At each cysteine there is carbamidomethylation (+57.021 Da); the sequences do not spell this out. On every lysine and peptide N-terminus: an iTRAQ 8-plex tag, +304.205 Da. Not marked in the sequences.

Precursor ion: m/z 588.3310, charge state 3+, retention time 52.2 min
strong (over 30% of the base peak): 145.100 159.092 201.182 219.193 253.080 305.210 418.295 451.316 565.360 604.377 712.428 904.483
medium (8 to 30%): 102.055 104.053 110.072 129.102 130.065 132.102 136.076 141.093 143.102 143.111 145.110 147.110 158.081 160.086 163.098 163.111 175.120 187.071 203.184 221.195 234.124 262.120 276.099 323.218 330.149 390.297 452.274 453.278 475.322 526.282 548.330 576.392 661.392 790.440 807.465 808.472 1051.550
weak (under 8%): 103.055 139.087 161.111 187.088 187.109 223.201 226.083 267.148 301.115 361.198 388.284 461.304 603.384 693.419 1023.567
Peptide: LWGENFFNK (confidence 0.99)
Modifications: only the fixed ones
Formula: C70[13C]14H123N19[15N]2O20
Monoisotopic mass: 1761.9664 Da
Backbone bonds with an ion: 8 of 8
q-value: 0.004
Neutral mass: 1761.971 Da
Order not fixed by the main ion series: none
Annotated peaks:
* 102.06 = E immonium
* 159.09 = W immonium
* 187.07 = internal GE
* 234.12 = internal NF-CO
* 262.12 = internal NF
* 301.12 = internal GEN
* 305.21 = tag ion
* 390.30 = a1
* 418.30 = b1
* 451.32 = y1
* 548.33 = y2-NH3
* 565.36 = y2
* 604.38 = b2
* 661.39 = b3
* 712.43 = y3
* 790.44 = b4
* 904.48 = b5
* 1051.55 = b6

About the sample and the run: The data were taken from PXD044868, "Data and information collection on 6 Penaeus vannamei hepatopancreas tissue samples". The material is from Penaeus vannamei. The sample: material: hepatopancreas; treatment: white spot syndrome virus infection; time: 12 h post infection. Enzyme: trypsin. Instrument: Q Exactive HF.